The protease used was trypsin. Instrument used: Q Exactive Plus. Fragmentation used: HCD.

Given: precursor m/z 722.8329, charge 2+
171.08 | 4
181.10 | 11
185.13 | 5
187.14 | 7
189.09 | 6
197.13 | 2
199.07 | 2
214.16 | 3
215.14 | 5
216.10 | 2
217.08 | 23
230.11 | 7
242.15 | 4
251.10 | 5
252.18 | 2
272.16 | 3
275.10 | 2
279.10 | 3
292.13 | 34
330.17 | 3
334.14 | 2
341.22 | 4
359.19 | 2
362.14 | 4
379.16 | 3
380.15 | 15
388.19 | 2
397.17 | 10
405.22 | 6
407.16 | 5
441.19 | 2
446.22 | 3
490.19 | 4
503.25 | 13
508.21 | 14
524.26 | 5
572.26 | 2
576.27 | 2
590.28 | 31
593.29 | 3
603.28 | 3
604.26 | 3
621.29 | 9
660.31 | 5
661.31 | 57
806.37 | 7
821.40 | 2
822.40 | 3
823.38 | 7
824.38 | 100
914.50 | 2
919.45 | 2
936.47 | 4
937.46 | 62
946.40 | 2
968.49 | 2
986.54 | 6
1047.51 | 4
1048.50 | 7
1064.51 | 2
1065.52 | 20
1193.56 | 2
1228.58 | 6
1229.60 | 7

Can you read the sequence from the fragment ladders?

The precursor ion (m/z 722.8329, charge 2+) has a neutral mass of 1443.651 Da.

y series, read from the C-terminus, starting from water plus a proton (19.018):
y1 185.13: +166.11 = R(+10.01)
y2 272.16: +87.03 = S
y3 359.19: +87.03 = S
y4 446.22: +87.03 = S
y5 503.25: +57.03 = G
y6 590.28: +87.03 = S
y7 661.31: +71.03 = A
y8 824.38: +163.07 = Y
y9 937.46: +113.08 = L/I
y10 1065.52: +128.06 = Q
y11 1228.58: +163.06 = Y
Interval from the last y ion to the full peptide (MH+): 216.08 = a gap that fits C + L/I, or D + T, or E + S (order open)

b ladder, read from the N-terminal end, beginning with a proton (1.007):
b2 217.08: +216.07 = a gap that fits D + T, or E + S (order open)
b3 380.15: +163.07 = Y
b4 508.21: +128.06 = Q
b5 621.29: +113.08 = L/I

Combined: [216.07]YQLYASGSSSR[+10.0083]. These steps give only the mass of each gap. L = Leu or Ile.

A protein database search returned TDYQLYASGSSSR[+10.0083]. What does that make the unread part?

Gap 216.07 -> TD (216.075)
Whole peptide: calculated 1443.651 Da, measured 1443.651.

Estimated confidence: near certain
Fragment assignments:
| m/z | ion |
|---|---|
| 824.38 | y8 |
| 937.46 | y9 |
| 661.31 | y7 |
| 292.13 | int YQ |
| 590.28 | y6 |
| 217.08 | b2 |
| 1065.52 | y10 |
| 380.15 | b3 |
| 508.21 | b4 |
| 503.25 | y5 |
| 621.29 | b5 |
| 806.37 | y8-H2O |
| 1048.50 | y10-NH3 |
| 1228.58 | y11 |
| 189.09 | a2 |
| 405.22 | int YQL |
| 407.16 | int DYQ |
| 185.13 | y1 |
| 251.10 | int DY-CO |
| 524.26 | y10-H2O++ |
| 242.15 | int QL |
| 362.14 | b3-H2O |
| 490.19 | b4-H2O |
| 1047.51 | y10-H2O |
| 379.16 | int YASG |
| 604.26 | b5-NH3 |
| 279.10 | int DY |
| 603.28 | b5-H2O |
| 214.16 | int QL-CO |
| 593.29 | a5 |
| 446.22 | y4 |
| 272.16 | y2 |
| 359.19 | y3 |
| 199.07 | b2-H2O |
| 216.10 | int ASG |
| 919.45 | y9-H2O |